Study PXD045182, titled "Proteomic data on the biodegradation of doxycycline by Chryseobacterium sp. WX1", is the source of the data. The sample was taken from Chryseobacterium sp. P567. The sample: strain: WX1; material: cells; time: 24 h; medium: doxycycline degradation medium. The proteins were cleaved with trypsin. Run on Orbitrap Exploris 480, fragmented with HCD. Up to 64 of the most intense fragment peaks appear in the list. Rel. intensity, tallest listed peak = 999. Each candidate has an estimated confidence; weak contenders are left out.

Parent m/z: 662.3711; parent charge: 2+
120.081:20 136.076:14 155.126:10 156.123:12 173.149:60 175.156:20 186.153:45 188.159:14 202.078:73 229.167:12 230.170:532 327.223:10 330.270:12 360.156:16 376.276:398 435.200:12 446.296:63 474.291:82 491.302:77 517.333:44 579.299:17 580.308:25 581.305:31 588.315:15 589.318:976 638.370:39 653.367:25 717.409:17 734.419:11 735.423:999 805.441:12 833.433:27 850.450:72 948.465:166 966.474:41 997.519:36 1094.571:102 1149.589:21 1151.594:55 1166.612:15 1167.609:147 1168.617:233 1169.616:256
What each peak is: 120.081 = imm. F, 230.170 = intact tag, 327.223 = b1, 360.156 = internal FDP, 376.276 = y1, 446.296 = a2, 474.291 = b2, 491.302 = y2, 589.318 = b3, 638.370 = y3, 653.367 = p-H2O^2+, 717.409 = y4-H2O, 735.423 = y4, 805.441 = a5, 833.433 = b5, 850.450 = y5, 948.465 = b6, 997.519 = y6
Top hit: [TMT6plex]-PFDPFDK[TMT6plex]
Posterior probability: 99%
Theoretical neutral mass: 1322.7276 Da; Intensity explained: 73%; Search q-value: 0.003; Measured neutral mass: 1322.728 Da; Order not fixed by the main ion series: none